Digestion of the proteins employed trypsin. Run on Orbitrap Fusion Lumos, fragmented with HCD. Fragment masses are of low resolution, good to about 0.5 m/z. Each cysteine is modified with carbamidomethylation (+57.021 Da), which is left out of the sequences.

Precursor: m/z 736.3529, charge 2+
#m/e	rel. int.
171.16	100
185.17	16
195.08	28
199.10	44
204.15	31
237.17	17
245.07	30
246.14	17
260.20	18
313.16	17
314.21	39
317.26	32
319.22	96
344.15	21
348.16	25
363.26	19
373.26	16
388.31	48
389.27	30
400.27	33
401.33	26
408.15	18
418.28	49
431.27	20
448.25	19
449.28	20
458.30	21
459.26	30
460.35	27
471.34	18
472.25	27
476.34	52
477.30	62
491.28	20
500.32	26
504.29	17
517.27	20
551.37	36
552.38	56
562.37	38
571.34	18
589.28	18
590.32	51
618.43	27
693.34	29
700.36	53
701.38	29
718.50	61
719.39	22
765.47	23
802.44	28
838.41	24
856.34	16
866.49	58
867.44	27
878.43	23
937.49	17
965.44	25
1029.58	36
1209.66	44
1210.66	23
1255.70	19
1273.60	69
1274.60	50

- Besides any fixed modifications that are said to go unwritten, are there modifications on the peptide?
  Yes. What should be reported: oxidation on M7.

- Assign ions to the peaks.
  {"a2": 171.16, "b2": 199.10, "y2": 204.15, "b3": 314.21, "y3": 319.22, "y4-H2O": 400.27, "y4": 418.28, "y5-NH3": 500.32, "y5": 517.27, "y6": 618.43, "y7": 765.47, "y8": 866.49, "y8 13C": 867.44, "b8-H2O": 937.49, "y9": 1029.58, "y11": 1273.60, "y11 13C": 1274.60}

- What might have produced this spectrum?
  VVDEYTM[+15.9949]TVVDGK
Estimated confidence: 0.99

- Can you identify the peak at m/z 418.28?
  The ion y4 accounts for m/z 418.28: the last 4 residues (VDGK), charge 1+.

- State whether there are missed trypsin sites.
  None present.